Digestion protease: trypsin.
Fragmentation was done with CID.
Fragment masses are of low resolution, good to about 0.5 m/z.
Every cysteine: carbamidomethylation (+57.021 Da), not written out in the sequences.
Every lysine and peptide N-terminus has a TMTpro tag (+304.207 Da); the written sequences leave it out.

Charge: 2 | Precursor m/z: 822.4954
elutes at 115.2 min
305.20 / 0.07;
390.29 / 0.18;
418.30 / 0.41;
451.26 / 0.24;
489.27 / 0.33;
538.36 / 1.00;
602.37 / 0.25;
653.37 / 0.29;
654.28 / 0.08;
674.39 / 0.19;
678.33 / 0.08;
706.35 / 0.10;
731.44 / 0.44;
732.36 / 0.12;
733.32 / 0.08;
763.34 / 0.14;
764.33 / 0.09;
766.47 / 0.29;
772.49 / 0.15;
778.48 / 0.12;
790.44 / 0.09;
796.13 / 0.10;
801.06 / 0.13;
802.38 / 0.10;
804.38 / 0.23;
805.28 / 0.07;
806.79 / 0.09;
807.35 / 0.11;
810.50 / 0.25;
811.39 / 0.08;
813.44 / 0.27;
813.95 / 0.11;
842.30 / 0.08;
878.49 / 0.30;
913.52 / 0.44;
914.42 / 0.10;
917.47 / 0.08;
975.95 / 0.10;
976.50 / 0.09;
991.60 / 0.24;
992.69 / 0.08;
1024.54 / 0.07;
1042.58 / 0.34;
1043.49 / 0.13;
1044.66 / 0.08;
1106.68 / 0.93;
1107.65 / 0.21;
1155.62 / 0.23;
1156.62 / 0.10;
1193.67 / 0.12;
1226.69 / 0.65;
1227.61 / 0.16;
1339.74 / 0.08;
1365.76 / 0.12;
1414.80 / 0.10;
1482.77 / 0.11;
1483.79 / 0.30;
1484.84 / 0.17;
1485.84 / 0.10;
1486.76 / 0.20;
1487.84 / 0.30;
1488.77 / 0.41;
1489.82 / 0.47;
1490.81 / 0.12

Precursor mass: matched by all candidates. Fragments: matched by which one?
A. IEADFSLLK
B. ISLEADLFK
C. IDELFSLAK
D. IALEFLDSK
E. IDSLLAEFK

D, which is IALEFLDSK.

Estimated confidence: confident, 99%
Annotation:
y1+: 451.26
y2+: 538.36
y3+: 653.37
y4+: 766.47
y5+: 913.52
y6+: 1042.58
y7+: 1155.62
y8+: 1226.69
b1+: 418.30
b2+: 489.27
b3+: 602.37
b4+: 731.44
b5+: 878.49
b6+: 991.60
b7+: 1106.68
b8+: 1193.67
y6-H2O+: 1024.54
a1+: 390.29
precursor-H2O++: 813.44
y3+ isotope: 654.28
b4+ isotope: 732.36
y5+ isotope: 914.42
b6+ isotope: 992.69
y6+ isotope: 1043.49
b7+ isotope: 1107.65
y7+ isotope: 1156.62
y8+ isotope: 1227.61